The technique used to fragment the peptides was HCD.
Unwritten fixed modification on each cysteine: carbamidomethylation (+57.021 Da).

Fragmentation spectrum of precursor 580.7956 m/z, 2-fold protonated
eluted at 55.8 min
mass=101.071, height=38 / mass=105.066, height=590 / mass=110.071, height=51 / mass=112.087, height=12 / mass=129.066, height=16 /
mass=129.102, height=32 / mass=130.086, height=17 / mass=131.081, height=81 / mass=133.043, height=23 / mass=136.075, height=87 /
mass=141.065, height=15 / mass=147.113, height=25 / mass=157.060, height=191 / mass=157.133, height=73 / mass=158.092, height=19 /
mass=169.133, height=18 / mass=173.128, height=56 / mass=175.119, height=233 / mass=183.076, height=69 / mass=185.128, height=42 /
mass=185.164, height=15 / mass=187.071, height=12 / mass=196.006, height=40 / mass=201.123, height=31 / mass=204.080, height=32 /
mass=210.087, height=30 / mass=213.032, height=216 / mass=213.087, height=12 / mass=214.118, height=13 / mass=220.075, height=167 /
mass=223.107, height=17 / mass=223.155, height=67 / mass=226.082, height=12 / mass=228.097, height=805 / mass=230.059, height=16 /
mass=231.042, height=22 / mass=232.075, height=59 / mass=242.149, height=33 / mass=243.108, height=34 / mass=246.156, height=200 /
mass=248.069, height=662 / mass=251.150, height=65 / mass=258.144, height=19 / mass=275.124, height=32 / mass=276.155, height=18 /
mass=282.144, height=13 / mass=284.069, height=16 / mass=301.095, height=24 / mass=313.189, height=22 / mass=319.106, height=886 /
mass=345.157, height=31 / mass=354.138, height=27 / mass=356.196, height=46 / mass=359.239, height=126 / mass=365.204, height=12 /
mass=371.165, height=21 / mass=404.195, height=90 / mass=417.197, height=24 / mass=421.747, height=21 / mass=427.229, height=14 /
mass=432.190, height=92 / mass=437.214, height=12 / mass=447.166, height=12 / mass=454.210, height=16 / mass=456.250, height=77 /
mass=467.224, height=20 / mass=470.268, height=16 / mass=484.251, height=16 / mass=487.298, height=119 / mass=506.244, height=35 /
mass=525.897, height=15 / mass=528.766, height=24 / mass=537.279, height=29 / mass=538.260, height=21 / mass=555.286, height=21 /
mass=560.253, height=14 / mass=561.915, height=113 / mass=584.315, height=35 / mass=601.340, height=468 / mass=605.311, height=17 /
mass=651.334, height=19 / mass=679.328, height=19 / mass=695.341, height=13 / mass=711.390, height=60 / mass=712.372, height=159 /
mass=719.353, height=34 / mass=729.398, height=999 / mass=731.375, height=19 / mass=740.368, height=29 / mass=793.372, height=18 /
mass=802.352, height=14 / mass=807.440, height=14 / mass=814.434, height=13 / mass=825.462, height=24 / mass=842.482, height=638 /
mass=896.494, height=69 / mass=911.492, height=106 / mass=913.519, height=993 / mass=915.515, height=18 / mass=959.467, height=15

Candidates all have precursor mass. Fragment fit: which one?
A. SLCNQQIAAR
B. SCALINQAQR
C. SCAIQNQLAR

Pick C, SCAIQNQLAR.

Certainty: near certain, 99%
Explained peaks: y1 = 175.119; y2 = 246.156; y3 = 359.239; y4 = 487.298; y5 = 601.340; y6 = 729.398; y6^2+ = 365.204; y7 = 842.482; y7^2+ = 421.747; y8 = 913.519; y9^2+ = 537.279; b2 = 248.069; b3 = 319.106; b4 = 432.190; b5 = 560.253; b7 = 802.352; y1-NH3 = 158.092; y4-NH3 = 470.268; y5-NH3 = 584.315; y6-NH3 = 712.372; y7-NH3 = 825.462; y8-NH3 = 896.494; y9-NH3^2+ = 528.766; b2-H2O = 230.059; b3-H2O = 301.095; a2 = 220.075; a4 = 404.195; int AI-CO = 157.133; int AI = 185.128; int CA-CO = 204.080; int CA = 232.075; int IQ = 242.149; int QN = 243.108; int AIQ = 313.189; int CAI = 345.157; int QNQ = 371.165; int AIQN = 427.229; int IQNQ = 484.251; Imm-Q = 101.071; Imm-R-NH3 = 112.087; Imm-C(cam) = 133.043